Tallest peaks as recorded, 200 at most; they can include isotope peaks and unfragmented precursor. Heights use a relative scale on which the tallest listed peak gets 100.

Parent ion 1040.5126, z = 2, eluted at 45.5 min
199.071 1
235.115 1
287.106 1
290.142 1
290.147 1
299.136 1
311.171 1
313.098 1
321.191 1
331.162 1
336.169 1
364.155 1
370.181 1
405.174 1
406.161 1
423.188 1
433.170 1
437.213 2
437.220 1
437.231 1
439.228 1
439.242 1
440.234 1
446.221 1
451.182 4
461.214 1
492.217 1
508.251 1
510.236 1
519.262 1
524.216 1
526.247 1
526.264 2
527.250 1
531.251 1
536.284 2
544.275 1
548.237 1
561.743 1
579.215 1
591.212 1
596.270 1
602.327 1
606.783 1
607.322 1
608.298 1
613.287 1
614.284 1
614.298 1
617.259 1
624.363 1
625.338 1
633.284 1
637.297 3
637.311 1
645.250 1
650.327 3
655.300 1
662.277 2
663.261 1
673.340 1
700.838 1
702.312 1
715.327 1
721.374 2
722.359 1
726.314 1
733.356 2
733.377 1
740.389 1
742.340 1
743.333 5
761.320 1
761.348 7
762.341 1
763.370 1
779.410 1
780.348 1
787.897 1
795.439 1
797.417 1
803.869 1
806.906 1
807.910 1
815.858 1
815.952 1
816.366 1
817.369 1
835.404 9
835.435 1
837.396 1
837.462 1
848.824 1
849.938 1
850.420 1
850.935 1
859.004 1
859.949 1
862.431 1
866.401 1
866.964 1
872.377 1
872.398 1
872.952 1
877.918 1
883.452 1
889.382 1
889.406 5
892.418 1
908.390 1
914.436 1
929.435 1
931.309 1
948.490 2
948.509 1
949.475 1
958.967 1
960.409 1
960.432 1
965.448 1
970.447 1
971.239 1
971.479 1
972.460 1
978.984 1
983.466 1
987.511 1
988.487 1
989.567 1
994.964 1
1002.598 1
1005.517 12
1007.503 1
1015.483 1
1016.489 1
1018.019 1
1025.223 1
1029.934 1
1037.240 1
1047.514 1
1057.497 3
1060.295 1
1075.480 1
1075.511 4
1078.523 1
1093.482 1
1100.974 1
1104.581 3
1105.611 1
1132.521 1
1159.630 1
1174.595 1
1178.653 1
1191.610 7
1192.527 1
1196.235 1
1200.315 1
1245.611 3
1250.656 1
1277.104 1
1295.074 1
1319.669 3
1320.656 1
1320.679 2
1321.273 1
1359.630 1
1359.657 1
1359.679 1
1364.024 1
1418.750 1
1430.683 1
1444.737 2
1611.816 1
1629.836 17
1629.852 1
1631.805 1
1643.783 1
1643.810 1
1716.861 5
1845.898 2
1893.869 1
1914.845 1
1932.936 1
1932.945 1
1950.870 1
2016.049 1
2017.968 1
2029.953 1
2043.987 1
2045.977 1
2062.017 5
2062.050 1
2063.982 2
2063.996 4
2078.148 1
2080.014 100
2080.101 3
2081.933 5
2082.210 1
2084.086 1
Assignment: FSESPNVQSVGINANVFDR (confident, 99%)
Mods: none; Molecular formula: C90H138N26O31; Theoretical neutral mass: 2079.0021 Da; Mass error: +4.1 ppm; Matched intensity: 70%; Cleavages seen: 17 of 18; Order not shown by the fragments: D18-R19
Matched peaks: 290.147 = y2, 437.213 = y3, 536.284 = y4, 650.327 = y5, 835.404 = y7, 948.490 = y8, 1005.517 = y9, 1104.581 = y10, 1191.610 = y11, 1319.669 = y12, 1418.750 = y13, 1629.836 = y15, 1716.861 = y16, 1845.898 = y17, 1932.945 = y18, 364.155 = b3, 451.182 = b4, 548.237 = b5, 662.277 = b6, 761.348 = b7, 889.406 = b8, 1075.511 = b10, 1132.521 = b11, 1245.611 = b12, 1359.657 = b13, 1430.683 = b14, 1643.810 = b16, 519.262 = y4-NH3, 987.511 = y9-H2O, 988.487 = y9-NH3, 544.275 = y10-NH3++, 1174.595 = y11-NH3, 1611.816 = y15-H2O, 806.906 = y15-NH3++, 849.938 = y16-H2O++, 850.420 = y16-NH3++, 433.170 = b4-H2O, 645.250 = b6-NH3, 743.333 = b7-H2O, 872.377 = b8-NH3, 1057.497 = b10-H2O, 423.188 = a4, 733.356 = a7, 1047.514 = a10, 2080.014 = precursor, 299.136 = SPN internal, 311.171 = PNV internal, 439.228 = PNVQ internal, 526.264 = PNVQS internal, 1320.679 = y12 iso1

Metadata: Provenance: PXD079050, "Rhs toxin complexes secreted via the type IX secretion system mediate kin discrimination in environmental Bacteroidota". The biological source of the sample is Chryseobacterium nematophagum. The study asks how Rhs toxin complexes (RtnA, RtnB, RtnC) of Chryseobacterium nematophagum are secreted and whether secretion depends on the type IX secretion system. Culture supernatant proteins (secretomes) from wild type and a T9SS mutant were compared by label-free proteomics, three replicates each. Sample conditions: material: culture supernatant (secreted proteins); time: overnight culture; extract: TCA precipitation. Peptides were generated by digestion with trypsin. Source instrument: timsTOF HT.